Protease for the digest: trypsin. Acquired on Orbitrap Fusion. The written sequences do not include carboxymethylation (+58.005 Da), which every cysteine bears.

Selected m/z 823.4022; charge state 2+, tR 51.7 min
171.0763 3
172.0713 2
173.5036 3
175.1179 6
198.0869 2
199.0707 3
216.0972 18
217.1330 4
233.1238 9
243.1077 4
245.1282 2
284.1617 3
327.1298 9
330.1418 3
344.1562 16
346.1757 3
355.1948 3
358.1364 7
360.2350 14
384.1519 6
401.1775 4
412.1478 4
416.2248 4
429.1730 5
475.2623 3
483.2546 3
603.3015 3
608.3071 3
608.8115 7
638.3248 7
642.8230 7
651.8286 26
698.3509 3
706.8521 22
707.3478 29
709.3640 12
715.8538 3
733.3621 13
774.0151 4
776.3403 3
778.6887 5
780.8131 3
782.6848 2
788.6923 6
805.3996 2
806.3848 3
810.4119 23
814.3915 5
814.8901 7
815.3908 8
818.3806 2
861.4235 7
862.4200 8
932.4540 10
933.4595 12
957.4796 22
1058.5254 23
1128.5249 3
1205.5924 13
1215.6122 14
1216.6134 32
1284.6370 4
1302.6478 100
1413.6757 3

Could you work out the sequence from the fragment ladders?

Since the precursor at m/z 823.4022 has charge 2+, its neutral mass is 1644.790 Da.

y series, read from the C-terminus, starting from water plus a proton (19.018):
y1 175.1179: +156.1001 = R
y3 360.2350: +185.1171 = a gap, perhaps G + K
y4 475.2623: +115.0273 = D
y5 638.3248: +163.0625 = Y
y6 709.3640: +71.0392 = A
y7 810.4119: +101.0479 = T
y8 957.4796: +147.0677 = F
y9 1058.5254: +101.0458 = T
y10 1205.5924: +147.0670 = F
y11 1302.6478: +97.0554 = P
Delta mass, final y ion to intact peptide (MH+): 343.15 = a stretch of undetermined residues

b-ion series, N-terminus onward, starting at 1.007 (a proton):
b2 216.0972: +215.0899 = a gap, perhaps N + T, or Q + S
b3 344.1562: +128.0590 = Q

That gives (215.0899 Da)QPFTFTAYD(185.1171 Da)R; these steps do not settle the rest.

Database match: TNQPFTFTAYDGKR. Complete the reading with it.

215.0899 = TN (calculated 215.091)
185.1171 = GK (calculated 185.116)
The peptide's calculated mass is 1644.790 Da.

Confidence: near certain
Peak labels:
175.12  y1
198.09  b2-H2O
199.07  b2-NH3
216.10  b2
217.13  internal PF-CO
243.11  internal NQ
245.13  internal PF
327.13  b3-NH3
344.16  b3
346.18  internal PFT
360.24  y3
475.26  y4
603.30  y10++
638.32  y5
642.82  y11-H2O++
651.83  y11++
706.85  y12-H2O++
707.35  y12-NH3++
709.36  y6
715.85  y12++
810.41  y7
814.39  prec-H2O++
814.89  prec-NH3++
815.39  prec-NH3++ isotope
818.38  b7-H2O
957.48  y8
1058.53  y9
1205.59  y10
1284.64  y11-H2O
1302.65  y11
1413.68  y12-NH3